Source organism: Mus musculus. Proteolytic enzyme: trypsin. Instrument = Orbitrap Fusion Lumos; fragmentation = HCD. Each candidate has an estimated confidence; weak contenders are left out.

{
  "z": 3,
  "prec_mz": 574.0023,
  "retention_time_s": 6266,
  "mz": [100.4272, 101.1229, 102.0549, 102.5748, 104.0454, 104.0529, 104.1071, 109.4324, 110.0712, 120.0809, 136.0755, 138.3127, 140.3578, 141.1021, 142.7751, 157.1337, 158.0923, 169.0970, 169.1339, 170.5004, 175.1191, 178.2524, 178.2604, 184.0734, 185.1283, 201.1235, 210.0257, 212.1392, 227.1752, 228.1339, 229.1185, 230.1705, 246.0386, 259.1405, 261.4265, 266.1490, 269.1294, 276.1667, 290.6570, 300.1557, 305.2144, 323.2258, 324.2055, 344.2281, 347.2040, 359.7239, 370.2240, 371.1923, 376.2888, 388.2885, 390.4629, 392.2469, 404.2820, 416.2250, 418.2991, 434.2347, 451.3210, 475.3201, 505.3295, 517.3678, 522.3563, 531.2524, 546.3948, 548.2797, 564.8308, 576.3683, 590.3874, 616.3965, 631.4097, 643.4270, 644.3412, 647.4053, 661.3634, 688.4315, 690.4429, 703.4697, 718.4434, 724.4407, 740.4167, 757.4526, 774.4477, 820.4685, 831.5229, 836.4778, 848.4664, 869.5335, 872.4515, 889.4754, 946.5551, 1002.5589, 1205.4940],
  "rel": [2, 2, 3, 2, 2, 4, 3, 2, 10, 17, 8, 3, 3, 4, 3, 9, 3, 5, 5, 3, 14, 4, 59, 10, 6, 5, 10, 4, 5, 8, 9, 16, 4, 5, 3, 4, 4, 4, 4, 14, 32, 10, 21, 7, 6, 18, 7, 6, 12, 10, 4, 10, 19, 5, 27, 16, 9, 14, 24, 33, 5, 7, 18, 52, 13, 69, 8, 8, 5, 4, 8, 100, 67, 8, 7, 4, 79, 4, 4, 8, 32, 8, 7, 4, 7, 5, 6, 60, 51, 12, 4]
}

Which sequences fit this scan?
(tmtpro)-SLAAALDILNSATR, very high

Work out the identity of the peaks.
{"157.1337": "internal LA-28", "158.0923": "y1-17", "175.1191": "y1", "185.1283": "internal LA", "201.1235": "internal LD-28", "227.1752": "internal IL", "228.1339": "internal LN", "229.1185": "internal LD", "259.1405": "y2-17", "276.1667": "y2", "300.1557": "internal ALD", "305.2144": "tag ion", "347.2040": "y3", "371.1923": "internal AALD", "392.2469": "b1", "416.2250": "y4-18", "434.2347": "y4", "505.3295": "b2", "531.2524": "y5-17", "548.2797": "y5", "576.3683": "b3", "644.3412": "y6-17", "647.4053": "b4", "661.3634": "y6", "690.4429": "a5", "718.4434": "b5", "774.4477": "y7", "831.5229": "b6", "872.4515": "y8-17", "889.4754": "y8", "946.5551": "b7", "1002.5589": "y9"}

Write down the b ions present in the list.
b1, b2, b3, b4, b5, b6 and b7.